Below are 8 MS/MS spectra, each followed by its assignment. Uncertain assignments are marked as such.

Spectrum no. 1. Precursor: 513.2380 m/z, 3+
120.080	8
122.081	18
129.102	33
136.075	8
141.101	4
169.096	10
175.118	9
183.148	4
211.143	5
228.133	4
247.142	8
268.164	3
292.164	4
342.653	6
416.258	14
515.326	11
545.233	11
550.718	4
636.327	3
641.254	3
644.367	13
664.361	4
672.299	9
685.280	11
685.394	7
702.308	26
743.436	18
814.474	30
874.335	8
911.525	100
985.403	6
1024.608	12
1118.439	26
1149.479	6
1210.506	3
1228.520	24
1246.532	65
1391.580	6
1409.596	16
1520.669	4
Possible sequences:
- KYPGGAFDPLGYSK + a calcium ion in place of two protons (+37.947 Da) (site open) 0.40
- something else 0.60
Peaks accounted for:
1246.532	y12
129.102	y1-H2O
1228.520	y12-H2O
1409.596	y13
120.080	Imm-F
874.335	b8
136.075	Imm-Y
1391.580	b13
1149.479	y11
292.164	b2
664.361	y6
268.164	internal PLG

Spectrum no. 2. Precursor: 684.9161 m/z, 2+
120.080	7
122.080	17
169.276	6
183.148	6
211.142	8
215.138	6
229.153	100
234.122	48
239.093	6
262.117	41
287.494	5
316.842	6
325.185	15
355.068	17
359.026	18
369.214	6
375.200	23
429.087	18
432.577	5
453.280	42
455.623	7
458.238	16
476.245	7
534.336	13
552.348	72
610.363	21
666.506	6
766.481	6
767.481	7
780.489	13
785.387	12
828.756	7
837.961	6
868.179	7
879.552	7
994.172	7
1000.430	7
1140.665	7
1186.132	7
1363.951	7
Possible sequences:
- NFLTLPNIKVPL 0.85
- something else 0.15
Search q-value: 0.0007 | Specificity: one end was not made by the enzyme
Peaks accounted for:
229.153	y2
552.348	internal PNIKV
234.122	a2
453.280	internal PNIK
262.117	b2
375.200	b3
610.363	b11-H2O(2+)
458.238	b4-H2O
325.185	internal LPN
780.489	y7
211.142	y2-H2O
120.080	Imm-F
1140.665	b10
476.245	b4
215.138	internal LT

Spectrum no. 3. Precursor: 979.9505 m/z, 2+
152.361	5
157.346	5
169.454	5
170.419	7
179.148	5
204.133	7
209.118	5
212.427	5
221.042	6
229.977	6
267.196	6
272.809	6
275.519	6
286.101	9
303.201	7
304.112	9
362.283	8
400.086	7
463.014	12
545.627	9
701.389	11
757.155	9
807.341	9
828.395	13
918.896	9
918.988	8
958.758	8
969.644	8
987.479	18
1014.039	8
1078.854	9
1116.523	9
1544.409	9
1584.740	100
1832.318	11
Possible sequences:
- SESAPLEEEGNDGNGAVVGK 0.90
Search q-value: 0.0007 | Specificity: one end was not made by the enzyme
Peaks accounted for:
1584.740	y16
987.479	y11
828.395	y17(2+)
701.389	y8
1116.523	y12
286.101	b3-H2O
304.112	b3
204.133	y2
303.201	y3

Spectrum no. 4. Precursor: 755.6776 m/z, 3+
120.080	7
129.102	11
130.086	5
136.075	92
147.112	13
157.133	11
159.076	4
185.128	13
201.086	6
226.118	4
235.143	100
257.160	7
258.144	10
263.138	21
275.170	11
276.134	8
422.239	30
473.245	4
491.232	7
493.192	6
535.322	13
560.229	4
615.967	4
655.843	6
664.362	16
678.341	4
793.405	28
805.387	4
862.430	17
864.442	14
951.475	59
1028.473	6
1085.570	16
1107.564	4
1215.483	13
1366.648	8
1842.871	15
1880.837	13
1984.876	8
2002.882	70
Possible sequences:
- YVDDYDKGDSGVSAEEIFQK 0.99
Specificity: one end was not made by the enzyme
Peaks accounted for:
235.143	a2
136.075	Imm-Y
2002.882	y18
951.475	y8
422.239	y3
793.405	y6
263.138	b2
664.362	y5
864.442	y7
147.112	y1
535.322	y4
1215.483	b11
129.102	y1-H2O
275.170	y2
258.144	y2-NH3
1984.876	y18-H2O
1366.648	y13
276.134	internal FQ
120.080	Imm-F
257.160	y2-H2O
201.086	internal AE
493.192	b4
130.086	y1-NH3
159.076	internal SA
1107.564	y10
805.387	y15(2+)

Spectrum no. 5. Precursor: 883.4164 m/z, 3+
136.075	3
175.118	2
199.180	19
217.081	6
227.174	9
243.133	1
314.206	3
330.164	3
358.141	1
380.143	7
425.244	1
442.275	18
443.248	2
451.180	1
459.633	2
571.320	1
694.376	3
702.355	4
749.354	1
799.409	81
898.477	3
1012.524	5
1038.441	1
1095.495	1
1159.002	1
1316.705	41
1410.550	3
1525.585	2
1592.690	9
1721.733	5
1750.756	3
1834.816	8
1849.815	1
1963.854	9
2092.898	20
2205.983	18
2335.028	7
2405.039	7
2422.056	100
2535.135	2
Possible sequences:
- LISELEELEGENEENVPMEPGIR with a sodium ion in place of a proton (+21.982 Da) (unlocalised) 0.90
Peaks accounted for:
2422.056	y21
799.409	y7
2092.898	y18
199.180	a2
442.275	y4
2205.983	y19
1592.690	y14
1963.854	y17
227.174	b2
1834.816	y16
2335.028	y20
2405.039	y21-NH3
217.081	internal SE
1721.733	y15
1012.524	y9
702.355	y6
898.477	y8
1750.756	b15
330.164	internal ISE
314.206	b3
2535.135	y22
443.248	b4
175.118	y1
1849.815	b16
243.133	internal EL
1038.441	y18-NH3(2+)
451.180	internal LEGE(na)
358.141	internal PME
571.320	y5
1159.002	y20-H2O(2+)

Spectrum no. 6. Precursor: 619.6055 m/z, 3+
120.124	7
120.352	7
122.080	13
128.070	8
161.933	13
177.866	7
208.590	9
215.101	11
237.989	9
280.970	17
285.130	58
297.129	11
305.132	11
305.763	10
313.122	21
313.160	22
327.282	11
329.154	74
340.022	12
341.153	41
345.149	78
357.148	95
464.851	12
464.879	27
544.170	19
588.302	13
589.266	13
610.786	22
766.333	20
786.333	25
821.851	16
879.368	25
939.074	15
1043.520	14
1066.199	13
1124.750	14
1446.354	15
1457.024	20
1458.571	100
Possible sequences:
- VDALGDSQDNTMGLENR plus a sodium ion in place of a proton (+21.982 Da), site not determined 0.40
- something else 0.60
Peaks accounted for:
1458.571	y13
786.333	y14(2+)
879.368	y16(2+)
821.851	y15(2+)
588.302	y5
589.266	y10(2+)
215.101	b2

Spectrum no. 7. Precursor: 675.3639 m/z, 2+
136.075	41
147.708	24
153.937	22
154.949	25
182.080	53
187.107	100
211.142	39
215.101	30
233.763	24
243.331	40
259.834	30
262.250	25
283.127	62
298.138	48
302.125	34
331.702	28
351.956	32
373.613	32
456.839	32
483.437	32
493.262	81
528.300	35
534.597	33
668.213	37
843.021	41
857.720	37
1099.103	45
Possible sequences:
- DVTVILDTPLTY 0.90
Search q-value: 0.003 | Specificity: one end was not made by the enzyme
Peaks accounted for:
187.107	a2
493.262	y4
283.127	y2
182.080	y1
298.138	b3-H2O
136.075	Imm-Y
211.142	internal PL
528.300	b5
215.101	b2

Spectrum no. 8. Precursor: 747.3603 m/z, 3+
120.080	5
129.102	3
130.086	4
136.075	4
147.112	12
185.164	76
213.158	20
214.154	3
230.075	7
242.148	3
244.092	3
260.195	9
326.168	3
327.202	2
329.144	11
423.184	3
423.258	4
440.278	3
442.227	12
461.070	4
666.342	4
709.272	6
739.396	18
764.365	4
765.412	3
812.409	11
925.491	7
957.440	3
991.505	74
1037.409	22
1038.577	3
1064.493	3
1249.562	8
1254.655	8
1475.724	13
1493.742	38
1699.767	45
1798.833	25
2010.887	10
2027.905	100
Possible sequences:
- LVNDVGDVVNSDPEVNEYLK plus a sodium ion in place of a proton (+21.982 Da), site not determined 0.90
Peaks accounted for:
2027.905	y18
185.164	a2
991.505	y8
1699.767	y15
1798.833	y16
213.158	b2
442.227	b4
147.112	y1
812.409	b8
329.144	internal VND
2010.887	y18-NH3
260.195	y2
1249.562	b12
230.075	internal ND
764.365	y13(2+)
423.258	y3
666.342	y5
136.075	Imm-Y
130.086	y1-NH3
957.440	y17(2+)
326.168	internal PEV
129.102	y1-H2O
244.092	internal NE
765.412	y6
327.202	b3

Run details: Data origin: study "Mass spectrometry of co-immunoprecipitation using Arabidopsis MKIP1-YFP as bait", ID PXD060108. Sample from Arabidopsis thaliana. Digestion protease: trypsin. The instrument in this experiment was Q Exactive. These are deconvoluted peaks, so an ion of higher charge, the precursor included, can appear at its 1+ m/z.